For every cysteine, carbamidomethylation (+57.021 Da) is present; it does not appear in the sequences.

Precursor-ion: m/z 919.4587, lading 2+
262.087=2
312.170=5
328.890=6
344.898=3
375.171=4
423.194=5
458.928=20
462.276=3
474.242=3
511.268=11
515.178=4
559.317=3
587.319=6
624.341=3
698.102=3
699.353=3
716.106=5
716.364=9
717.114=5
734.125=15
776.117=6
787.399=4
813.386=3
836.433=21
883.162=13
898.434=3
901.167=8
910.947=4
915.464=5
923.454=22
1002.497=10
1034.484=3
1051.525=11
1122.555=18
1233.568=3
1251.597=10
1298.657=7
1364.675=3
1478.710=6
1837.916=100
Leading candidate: M(ox)VVLQEAQSYLNEAAR, 40%; alternatively M(ox)VVLQAEQSYLNEAAR, 30%
Observed mass: 1836.903 Da
Identified fragments (top candidate): b5 587.319, b6 716.364, b7 787.399, y7 836.433, b8-NH3 898.434, parent-NH3 2+ 910.947, b8 915.464, y8 923.454, b9 1002.497, y9-NH3 1034.484, y9 1051.525, y10 1122.555, y11-H2O 1233.568, y11 1251.597, parent 1837.916

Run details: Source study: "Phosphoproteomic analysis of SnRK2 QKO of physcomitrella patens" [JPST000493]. Experimental condition: organism: Physcomitrella patens. Digestion was done with trypsin. The mass spectrometer was TripleTOF 5600.